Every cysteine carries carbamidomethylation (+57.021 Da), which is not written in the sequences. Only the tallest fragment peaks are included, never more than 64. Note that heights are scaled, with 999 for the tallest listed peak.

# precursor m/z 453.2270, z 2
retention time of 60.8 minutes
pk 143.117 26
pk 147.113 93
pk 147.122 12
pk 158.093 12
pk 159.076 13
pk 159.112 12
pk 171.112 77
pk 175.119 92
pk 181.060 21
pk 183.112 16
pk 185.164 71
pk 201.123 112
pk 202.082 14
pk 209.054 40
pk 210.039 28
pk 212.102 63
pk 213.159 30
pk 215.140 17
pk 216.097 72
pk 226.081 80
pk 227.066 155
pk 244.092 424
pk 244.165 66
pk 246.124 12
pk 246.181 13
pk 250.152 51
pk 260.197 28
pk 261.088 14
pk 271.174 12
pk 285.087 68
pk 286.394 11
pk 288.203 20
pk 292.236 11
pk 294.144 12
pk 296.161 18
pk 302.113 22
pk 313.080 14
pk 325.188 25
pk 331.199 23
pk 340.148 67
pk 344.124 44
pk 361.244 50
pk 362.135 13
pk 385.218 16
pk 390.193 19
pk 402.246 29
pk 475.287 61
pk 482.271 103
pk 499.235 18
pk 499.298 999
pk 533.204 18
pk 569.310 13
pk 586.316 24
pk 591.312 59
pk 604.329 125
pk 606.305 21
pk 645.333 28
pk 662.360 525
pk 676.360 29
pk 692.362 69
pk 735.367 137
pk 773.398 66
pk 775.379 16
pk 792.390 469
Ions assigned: y1-17 at 158.093 | y1 at 175.119 | internal PN at 212.102 | a2 at 216.097 | b2-18 at 226.081 | b2-17 at 227.066 | b2 at 244.092 | y4^2 at 250.152 | y2-17 at 271.174 | y2 at 288.203 | internal PNL at 325.188 | y3-17 at 385.218 | y3 at 402.246 | y4-17 at 482.271 | y4 at 499.298 | y5-17 at 645.333 | y5 at 662.360 | y6-17 at 773.398
Top candidate: DQYPNLR - 0.99
Modified residues: none
Chemical formula: C39H60N12O13
Bonds covered: 5 of 6
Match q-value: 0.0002
Protein match: Phenol 2-monooxygenase (Bd2437, Q6MKF7)
Residues: 136-142
Observed mass: 904.439 Da
Looks chimeric with: LGMENTLK, 2+, precursor 453.24. Ions: y1 at 147.113 | b2 at 171.112 | y2 at 260.197 | y3 at 361.244 | y4 at 475.287 | y5 at 604.329 | y6 at 735.367 | y7 at 792.390

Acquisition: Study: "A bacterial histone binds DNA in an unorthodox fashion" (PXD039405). The sample: organism: Bdellovibrio bacteriovorus; material: cells; extract: whole cell extract; method: Q Exactive, HCD, 120 min gradient. For digestion, trypsin was used. Fragmentation = HCD.